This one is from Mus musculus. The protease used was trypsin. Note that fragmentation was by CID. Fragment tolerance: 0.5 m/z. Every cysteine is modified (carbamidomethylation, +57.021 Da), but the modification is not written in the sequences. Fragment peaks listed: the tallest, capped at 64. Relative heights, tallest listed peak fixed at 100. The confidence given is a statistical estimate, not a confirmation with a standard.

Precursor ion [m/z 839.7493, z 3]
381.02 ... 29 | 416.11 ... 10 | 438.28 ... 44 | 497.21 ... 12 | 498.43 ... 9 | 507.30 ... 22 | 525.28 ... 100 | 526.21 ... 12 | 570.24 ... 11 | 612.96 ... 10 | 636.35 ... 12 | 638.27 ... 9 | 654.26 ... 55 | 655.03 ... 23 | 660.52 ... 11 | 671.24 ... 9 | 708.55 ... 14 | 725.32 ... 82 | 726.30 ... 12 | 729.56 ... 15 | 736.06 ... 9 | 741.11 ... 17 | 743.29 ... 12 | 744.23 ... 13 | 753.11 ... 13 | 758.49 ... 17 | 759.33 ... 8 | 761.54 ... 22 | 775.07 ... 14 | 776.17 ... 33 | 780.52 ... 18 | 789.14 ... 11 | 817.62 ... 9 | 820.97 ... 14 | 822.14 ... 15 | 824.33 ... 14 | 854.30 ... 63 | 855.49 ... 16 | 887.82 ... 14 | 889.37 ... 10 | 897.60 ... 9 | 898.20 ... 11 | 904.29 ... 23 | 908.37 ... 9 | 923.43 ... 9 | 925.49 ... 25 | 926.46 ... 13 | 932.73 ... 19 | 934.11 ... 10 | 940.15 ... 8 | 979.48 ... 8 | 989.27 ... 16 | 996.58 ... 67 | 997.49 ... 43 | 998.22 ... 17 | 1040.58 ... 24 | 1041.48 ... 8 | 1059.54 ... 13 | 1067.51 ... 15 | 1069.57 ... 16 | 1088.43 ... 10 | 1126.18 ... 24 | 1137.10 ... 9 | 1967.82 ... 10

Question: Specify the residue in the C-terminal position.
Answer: Lysine, symbol K.

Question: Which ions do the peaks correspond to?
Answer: y5 (381.02), y6 (438.28), y7 (525.28), y8 (654.26), y9 (725.32), y10 (854.30), y11 (925.49), y12 (996.58), y13 (1067.51), y14^2+ (570.24), y20^2+ (889.37), b8 (904.29), b15^2+ (761.54), b19^2+ (932.73), b21^2+ (1040.58), b24^2+ (1126.18), y7-H2O (507.30), y8-H2O (636.35), y11-NH3 (908.37), y12-NH3 (979.48), b19-H2O^2+ (923.43), b23-H2O^2+ (1088.43), y7 isotope (526.21), y9 isotope (726.30), y10 isotope (855.49), y11 isotope (926.46), y12 isotope (997.49)

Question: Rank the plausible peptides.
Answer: SSM(+15.99)K(+6.02)TLAYLFSGAAAAAEAESGGGGGK(+6.02)
Reliability: 99%
Other contenders: nothing close